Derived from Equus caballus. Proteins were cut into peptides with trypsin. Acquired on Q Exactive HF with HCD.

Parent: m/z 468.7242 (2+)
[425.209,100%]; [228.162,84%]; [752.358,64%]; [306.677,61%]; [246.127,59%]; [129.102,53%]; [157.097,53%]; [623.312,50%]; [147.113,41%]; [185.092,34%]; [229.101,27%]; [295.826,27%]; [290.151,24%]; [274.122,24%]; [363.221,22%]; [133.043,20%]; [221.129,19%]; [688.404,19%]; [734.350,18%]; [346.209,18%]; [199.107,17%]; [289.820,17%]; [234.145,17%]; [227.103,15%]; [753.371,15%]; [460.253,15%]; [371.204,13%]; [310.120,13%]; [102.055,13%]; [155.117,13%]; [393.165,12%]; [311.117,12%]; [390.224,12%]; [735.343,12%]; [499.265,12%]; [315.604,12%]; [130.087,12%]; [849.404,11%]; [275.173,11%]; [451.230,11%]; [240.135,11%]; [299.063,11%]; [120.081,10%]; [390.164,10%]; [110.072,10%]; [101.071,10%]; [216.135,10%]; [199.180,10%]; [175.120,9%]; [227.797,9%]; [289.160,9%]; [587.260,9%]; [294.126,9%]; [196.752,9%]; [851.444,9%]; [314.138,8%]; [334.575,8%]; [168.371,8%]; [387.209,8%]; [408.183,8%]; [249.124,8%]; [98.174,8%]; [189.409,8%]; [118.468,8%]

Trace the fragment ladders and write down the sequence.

For the precursor at m/z 468.7242 in charge state 2+, the neutral mass is 935.434 Da.

y-ion series, C-terminus onward, starting at 19.018 (water plus a proton):
y1 147.113: +128.095 = K
y2 275.173: +128.060 = Q
y3 346.209: +71.036 = A
y4 460.253: +114.044 = N
y5 623.312: +163.059 = Y
y6 752.358: +129.046 = E
y7 849.404: +97.046 = P
Step from the last y ion to MH+: 87.04 = S

Beginning at a proton (1.007), read the b ions from the N-terminus:
b2 185.092: +184.085 = a gap, perhaps P + S
b3 314.138: +129.046 = E

The peptide in the match is SPEYNAQK, at 935.435 Da by calculation.

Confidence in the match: firm
Peak identities: 425.209 y7++ | 752.358 y6 | 129.102 y1-H2O | 157.097 a2 | 623.312 y5 | 147.113 y1 | 185.092 b2 | 734.350 y6-H2O | 346.209 y3 | 460.253 y4 | 102.055 immonium E | 130.087 y1-NH3 | 849.404 y7 | 275.173 y2 | 390.164 internal-PEY | 101.071 immonium Q | 314.138 b3